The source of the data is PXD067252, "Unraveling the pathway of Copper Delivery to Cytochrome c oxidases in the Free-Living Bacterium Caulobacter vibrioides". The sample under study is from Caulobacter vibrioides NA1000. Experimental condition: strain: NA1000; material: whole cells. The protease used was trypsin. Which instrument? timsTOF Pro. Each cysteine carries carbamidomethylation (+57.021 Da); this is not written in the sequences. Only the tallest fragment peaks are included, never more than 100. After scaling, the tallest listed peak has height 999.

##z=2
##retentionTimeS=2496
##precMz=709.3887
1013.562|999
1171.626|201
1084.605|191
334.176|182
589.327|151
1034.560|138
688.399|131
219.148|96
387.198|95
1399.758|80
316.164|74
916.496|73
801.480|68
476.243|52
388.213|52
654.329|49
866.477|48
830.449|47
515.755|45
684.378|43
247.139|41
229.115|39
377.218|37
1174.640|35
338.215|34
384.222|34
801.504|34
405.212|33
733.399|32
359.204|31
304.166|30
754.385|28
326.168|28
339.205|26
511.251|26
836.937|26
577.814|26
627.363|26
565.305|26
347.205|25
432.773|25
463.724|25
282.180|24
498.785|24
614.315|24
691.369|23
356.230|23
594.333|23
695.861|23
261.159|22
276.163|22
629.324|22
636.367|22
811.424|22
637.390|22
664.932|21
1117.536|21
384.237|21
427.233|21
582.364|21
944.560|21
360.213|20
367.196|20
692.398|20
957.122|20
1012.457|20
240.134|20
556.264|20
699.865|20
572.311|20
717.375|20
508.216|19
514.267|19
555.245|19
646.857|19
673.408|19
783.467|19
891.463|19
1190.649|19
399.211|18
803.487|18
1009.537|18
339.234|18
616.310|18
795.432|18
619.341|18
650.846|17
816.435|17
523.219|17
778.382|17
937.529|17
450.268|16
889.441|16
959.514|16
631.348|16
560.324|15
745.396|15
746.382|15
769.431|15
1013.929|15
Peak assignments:
m/z 276.163: y2 +TR
m/z 347.205: y3 +A
m/z 476.243: y4 +E
m/z 589.327: y5 +L
m/z 688.399: y6 +V
m/z 801.480: y7 +L
m/z 916.496: y8 +D
m/z 1013.562: y9 +P
m/z 1084.605: y10 +A
m/z 1171.626: y11 +S
m/z 247.139: b2 +VF
m/z 334.176: b3 +S
m/z 405.212: b4 +A
m/z 572.311: y5-NH3
m/z 783.467: y7-H2O
m/z 577.814: y11-NH3 2+
m/z 650.846: y12-H2O 2+
m/z 316.164: b3-H2O
m/z 387.198: b4-H2O
m/z 811.424: b8-H2O
m/z 219.148: a2
m/z 377.218: a4
m/z 326.168: internal PDL
Hits: {"VFSAPDLVLEATR": 0.99}
PTMs: none
Elemental formula: C64H104N16O20
Theoretical neutral mass: 1416.7613 Da
Explained intensity: 56%
Bond coverage: 10 of 12
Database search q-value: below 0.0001
From protein: LacI-family transcriptional regulator (CCNA_01699, A0A0H3CA26)
Protein positions: 21-33
Observed mass: 1416.763 Da
Order taken from the database: V1-F2, T12-R13
Probably co-isolated: QVGVPALVVFM(+15.99)NK/2 at m/z 709.39, with b4 384.222, y5 654.329, y7 866.477, y9 1034.560, y11 1190.649